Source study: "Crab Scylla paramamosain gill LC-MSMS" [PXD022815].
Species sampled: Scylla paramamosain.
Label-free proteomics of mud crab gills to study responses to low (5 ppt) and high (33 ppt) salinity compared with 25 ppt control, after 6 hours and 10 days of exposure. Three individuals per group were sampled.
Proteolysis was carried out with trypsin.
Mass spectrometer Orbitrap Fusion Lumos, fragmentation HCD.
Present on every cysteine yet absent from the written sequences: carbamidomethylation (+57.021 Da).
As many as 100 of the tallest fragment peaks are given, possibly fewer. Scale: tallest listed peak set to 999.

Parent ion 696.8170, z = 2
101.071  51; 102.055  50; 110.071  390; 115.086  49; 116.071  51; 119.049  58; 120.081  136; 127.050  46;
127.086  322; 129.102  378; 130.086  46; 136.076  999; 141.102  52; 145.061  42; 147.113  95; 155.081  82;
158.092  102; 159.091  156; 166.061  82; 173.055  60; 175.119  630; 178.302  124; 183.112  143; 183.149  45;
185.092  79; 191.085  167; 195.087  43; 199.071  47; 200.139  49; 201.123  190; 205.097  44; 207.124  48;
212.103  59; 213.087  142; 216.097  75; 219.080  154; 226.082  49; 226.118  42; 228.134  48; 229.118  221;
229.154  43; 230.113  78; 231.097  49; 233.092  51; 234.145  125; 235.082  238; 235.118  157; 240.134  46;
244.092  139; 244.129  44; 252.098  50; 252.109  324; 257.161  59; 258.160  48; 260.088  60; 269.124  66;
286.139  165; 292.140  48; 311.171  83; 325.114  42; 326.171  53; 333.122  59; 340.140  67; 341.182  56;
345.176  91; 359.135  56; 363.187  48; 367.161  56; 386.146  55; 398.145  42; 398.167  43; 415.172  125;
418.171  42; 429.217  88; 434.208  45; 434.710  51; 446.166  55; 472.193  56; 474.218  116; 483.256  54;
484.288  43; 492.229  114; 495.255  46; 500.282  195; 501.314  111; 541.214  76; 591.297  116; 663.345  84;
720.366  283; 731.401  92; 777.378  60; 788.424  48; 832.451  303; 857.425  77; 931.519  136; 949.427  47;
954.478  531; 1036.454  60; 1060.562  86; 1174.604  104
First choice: LDGASGDWVEESK (strong, 90%)
Calculated monoisotopic mass: 1391.6205 Da
Precursor error: -0.7 ppm
Matched intensity: 18%
Cleavages seen: 10 of 12
Protein's organism: Scylla paramamosain
Observed mass: 1391.619 Da
Residues the ladder does not order: L1-D2, G6-D7
Peaks accounted for: imm(E) 102.055 | y1-H2O 129.102 | y1-NH3 130.086 | y1 147.113 | imm(W) 159.091 | a2 201.123 | b2 229.118 | y2 234.145 | b3 286.139 | y3-H2O 345.176 | y3 363.187 | y4-H2O 474.218 | y4 492.229 | y5 591.297 | y6 777.378 | y8 949.427 | y9 1036.454